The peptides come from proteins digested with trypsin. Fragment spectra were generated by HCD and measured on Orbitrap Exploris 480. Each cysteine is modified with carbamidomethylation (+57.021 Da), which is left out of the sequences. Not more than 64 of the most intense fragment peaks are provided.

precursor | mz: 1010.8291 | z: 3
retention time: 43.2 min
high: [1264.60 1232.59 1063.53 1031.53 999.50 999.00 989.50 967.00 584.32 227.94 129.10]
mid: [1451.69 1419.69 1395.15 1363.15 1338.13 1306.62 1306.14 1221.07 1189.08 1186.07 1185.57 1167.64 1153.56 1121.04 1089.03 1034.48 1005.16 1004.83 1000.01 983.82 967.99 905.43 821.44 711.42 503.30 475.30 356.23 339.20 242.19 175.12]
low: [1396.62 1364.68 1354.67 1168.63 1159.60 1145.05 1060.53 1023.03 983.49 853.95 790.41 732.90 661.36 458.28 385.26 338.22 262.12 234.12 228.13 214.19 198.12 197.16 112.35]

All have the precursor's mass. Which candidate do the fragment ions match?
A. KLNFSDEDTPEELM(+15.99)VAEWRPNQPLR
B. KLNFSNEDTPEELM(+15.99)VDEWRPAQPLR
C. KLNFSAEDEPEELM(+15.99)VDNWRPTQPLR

(C)
How many b and y ions match? 10 for A, 10 for B and 22 for C.

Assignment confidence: 0.99
Peaks accounted for: 175.12 [y1] | 385.26 [y3] | 711.42 [y6] | 1167.64 [y9] | 584.32 [y9^2+] | 821.44 [y13^2+] | 999.00 [y16^2+] | 1063.53 [y17^2+] | 1121.04 [y18^2+] | 1185.57 [y19^2+] | 1221.07 [y20^2+] | 1264.60 [y21^2+] | 1338.13 [y22^2+] | 1395.15 [y23^2+] | 1451.69 [y24^2+] | 242.19 [b2] | 356.23 [b3] | 503.30 [b4] | 661.36 [b6] | 790.41 [b7] | 905.43 [b8] | 1034.48 [b9] | 1364.68 [y11-NH3] | 967.00 [y16-CH4SO^2+] | 1031.53 [y17-CH4SO^2+] | 1089.03 [y18-CH4SO^2+] | 1153.56 [y19-CH4SO^2+] | 1189.08 [y20-CH4SO^2+] | 1232.59 [y21-CH4SO^2+] | 338.22 [b3-H2O] | 339.20 [b3-NH3] | 1363.15 [b23-H2O^2+] | 1419.69 [b24-H2O^2+] | 214.19 [a2] | 475.30 [a4] | 989.50 [precursor-CH4SO^3+] | 1004.83 [precursor-H2O^3+] | 1005.16 [precursor-NH3^3+] | 228.13 [internal LN] | 234.12 [internal NF-CO] | 262.12 [internal NF] | 999.50 [y16^2+ 13C] | 1186.07 [y19^2+ 13C]